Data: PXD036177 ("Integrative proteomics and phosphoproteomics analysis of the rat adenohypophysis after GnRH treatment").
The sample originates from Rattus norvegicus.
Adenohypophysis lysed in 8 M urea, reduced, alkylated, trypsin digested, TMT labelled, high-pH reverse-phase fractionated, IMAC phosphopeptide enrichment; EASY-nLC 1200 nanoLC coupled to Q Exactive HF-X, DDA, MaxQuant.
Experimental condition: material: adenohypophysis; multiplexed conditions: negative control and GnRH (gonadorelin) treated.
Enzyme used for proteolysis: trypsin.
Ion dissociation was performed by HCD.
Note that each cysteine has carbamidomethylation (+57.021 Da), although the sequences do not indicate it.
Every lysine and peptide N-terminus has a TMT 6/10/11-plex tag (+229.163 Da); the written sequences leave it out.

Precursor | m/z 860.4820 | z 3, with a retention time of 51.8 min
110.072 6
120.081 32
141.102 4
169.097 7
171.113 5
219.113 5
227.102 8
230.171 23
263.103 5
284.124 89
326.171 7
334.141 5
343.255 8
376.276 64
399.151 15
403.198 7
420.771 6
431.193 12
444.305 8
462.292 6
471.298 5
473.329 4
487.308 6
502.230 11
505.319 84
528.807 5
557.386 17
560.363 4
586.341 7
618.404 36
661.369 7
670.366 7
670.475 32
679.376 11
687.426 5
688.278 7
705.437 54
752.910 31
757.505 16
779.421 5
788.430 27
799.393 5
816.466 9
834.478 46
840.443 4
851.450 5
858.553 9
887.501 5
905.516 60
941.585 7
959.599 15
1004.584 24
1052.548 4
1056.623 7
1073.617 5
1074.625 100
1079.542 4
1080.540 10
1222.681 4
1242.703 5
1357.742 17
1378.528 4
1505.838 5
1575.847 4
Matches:
- TILLSTTDPADFAVAESLEK	99%
Modified residues: only the fixed ones
Formula: C110[13C]8H193N23[15N]2O38
Calculated monoisotopic mass: 2578.4147 Da
Intensity explained: 79%
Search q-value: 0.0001
Measured neutral mass: 2578.424 Da
Interpreted peaks:
m/z 120.08: Imm-F
m/z 141.10: internal PA-CO
m/z 169.10: internal PA
m/z 171.11: internal AV
m/z 219.11: internal FA
m/z 230.17: whole tag
m/z 263.10: internal DF
m/z 284.12: internal DPA
m/z 334.14: internal ADF
m/z 376.28: y1
m/z 399.15: internal DPAD
m/z 431.19: internal PADF
m/z 444.31: b2
m/z 487.31: y2-H2O
m/z 502.23: internal PADFA
m/z 505.32: y2
m/z 557.39: b3
m/z 618.40: y3
m/z 670.48: b4
m/z 687.43: y4-H2O
m/z 705.44: y4
m/z 757.51: b5
m/z 816.47: y5-H2O
m/z 834.48: y5
m/z 858.55: b6
m/z 887.50: y6-H2O
m/z 905.52: y6
m/z 941.59: b7-H2O
m/z 959.60: b7
m/z 1004.58: y7
m/z 1056.62: b8-H2O
m/z 1074.63: b8
m/z 1222.68: y9
m/z 1357.74: b11
m/z 1575.85: b13